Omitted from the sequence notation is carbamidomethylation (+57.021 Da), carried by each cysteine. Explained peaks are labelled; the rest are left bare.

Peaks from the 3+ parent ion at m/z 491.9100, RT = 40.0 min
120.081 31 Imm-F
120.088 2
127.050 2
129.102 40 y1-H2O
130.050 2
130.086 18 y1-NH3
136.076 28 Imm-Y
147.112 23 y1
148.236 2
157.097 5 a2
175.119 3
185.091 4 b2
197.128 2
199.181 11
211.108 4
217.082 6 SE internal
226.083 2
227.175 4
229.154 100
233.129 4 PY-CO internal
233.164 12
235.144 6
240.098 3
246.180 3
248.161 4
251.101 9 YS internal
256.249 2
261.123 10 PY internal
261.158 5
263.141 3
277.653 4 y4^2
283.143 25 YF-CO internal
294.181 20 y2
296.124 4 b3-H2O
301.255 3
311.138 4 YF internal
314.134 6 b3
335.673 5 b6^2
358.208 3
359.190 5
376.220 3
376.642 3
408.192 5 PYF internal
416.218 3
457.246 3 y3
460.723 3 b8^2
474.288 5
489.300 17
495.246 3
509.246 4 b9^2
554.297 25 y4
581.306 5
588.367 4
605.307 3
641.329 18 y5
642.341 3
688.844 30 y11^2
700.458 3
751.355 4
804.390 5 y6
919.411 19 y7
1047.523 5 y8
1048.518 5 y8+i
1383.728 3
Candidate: PSEIKDYSPYFK (90%)
PTMs: none
Chemical formula: C70H100N14O21
Theoretical neutral mass: 1472.7187 Da
Intensity explained: 60%
Protein's organism: Homo sapiens
Observed mass: 1472.708 Da
Residues the ladder does not order: none

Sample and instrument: Sample organism: Homo sapiens. Peptides were produced with trypsin as the protease. Peptide fragmentation: HCD.